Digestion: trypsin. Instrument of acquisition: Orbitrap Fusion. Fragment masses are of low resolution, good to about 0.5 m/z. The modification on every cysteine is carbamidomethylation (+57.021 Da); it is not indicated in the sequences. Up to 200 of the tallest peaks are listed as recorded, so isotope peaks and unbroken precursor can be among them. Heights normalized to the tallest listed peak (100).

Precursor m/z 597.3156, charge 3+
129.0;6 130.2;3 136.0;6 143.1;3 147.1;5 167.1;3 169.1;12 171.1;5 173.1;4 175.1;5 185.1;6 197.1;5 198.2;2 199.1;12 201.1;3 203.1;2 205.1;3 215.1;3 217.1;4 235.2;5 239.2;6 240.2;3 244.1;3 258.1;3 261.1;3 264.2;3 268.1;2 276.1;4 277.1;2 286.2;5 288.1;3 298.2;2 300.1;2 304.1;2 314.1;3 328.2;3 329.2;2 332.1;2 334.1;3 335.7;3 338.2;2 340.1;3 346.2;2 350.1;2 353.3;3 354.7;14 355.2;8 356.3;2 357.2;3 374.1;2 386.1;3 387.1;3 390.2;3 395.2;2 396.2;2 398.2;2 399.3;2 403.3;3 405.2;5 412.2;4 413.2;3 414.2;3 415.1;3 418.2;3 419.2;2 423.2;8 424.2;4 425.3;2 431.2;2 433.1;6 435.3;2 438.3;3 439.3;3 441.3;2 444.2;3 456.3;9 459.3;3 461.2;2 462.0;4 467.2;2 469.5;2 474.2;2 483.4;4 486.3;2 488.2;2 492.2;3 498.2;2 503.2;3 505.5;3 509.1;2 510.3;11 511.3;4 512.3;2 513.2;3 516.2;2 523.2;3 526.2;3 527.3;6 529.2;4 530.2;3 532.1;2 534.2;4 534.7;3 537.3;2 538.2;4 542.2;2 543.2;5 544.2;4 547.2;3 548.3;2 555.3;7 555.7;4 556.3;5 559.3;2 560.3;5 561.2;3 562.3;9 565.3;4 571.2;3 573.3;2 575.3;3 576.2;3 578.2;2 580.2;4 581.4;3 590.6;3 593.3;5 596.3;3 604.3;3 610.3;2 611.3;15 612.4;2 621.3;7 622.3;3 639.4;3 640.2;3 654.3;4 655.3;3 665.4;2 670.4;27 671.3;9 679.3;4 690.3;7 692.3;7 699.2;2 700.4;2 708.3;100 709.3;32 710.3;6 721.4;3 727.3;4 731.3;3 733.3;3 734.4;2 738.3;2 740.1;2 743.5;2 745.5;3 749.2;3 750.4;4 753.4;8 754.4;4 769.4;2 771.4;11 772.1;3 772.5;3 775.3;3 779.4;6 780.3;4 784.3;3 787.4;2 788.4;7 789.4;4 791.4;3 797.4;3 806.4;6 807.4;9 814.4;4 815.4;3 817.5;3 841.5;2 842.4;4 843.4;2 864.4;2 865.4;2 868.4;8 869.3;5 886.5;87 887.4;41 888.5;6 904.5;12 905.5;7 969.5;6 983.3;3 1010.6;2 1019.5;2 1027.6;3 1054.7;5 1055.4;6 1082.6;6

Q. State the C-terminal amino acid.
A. K, lysine.

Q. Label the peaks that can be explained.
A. y6 708.3; b8 886.5; b8 M+1 887.4; y6 M+1 709.3; b6 670.4; y5 611.3; y6++ 354.7; b3-H2O++ 169.1; y8 904.5; b7 771.4; y4 510.3; b4 456.3; b6 M+1 671.3; y7 807.4; y3 423.2; b8-H2O 868.4; b3 355.2; b5 555.3; y8 M+1 905.5; b10 1082.6; b8-H2O M+1 869.3; y1 147.1; y4 M+1 511.3; y2 276.1; b3 M+1 356.3; y5 M+1 612.4; y9 1019.5

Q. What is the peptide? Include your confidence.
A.
  VRVTVDTDPVPTSFEK 98%

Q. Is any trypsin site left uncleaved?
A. Missed after R2; count 1.

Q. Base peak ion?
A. The identity of the m/z 708.3 peak is y6: the last 6 residues (PTSFEK), charge 1+.

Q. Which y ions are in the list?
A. y1, y2, y3, y4, y5, y6, y7, y8 and y9.